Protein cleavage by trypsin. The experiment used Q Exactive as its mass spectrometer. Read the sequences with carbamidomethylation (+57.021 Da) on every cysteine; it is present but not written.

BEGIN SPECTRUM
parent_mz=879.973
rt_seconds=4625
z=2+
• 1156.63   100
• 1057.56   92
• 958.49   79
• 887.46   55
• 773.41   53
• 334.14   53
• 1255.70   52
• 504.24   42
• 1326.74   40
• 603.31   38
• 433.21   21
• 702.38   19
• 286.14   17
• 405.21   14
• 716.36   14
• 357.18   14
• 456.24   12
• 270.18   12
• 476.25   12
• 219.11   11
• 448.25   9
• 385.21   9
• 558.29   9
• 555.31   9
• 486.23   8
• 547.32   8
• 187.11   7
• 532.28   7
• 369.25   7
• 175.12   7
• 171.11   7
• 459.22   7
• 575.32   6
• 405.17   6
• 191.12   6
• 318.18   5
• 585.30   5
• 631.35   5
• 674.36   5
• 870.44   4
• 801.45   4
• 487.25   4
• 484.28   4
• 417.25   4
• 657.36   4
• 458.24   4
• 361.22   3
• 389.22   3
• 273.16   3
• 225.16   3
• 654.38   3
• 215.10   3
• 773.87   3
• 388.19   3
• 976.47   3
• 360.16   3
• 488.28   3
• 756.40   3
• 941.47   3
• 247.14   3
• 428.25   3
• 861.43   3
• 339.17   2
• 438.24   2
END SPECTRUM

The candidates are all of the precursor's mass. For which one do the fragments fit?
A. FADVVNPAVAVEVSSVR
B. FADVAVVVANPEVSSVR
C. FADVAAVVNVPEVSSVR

FADVAVVVANPEVSSVR (B). The matched b and y ions number 9 for A, 18 for B and 13 for C.

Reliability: very strong
Fragment ions: y11 = 1156.63; y10 = 1057.56; y9 = 958.49; y8 = 887.46; y7 = 773.41; b3 = 334.14; y12 = 1255.70; b5 = 504.24; y13 = 1326.74; b6 = 603.31; b4 = 433.21; b7 = 702.38; int(ADV) = 286.14; a4 = 405.21; int(ADVA) = 357.18; int(VAV) = 270.18; a5 = 476.25; b2 = 219.11; y4 = 448.25; int(DVAV) = 385.21; b5-H2O = 486.23; y5 = 547.32; int(VS) = 187.11; int(VAVV) = 369.25; y1 = 175.12; int(VA) = 171.11; a6 = 575.32; a2 = 191.12; b6-H2O = 585.30; y8-NH3 = 870.44; b8 = 801.45; y3 = 361.22; int(DV) = 215.10; y9-NH3 = 941.47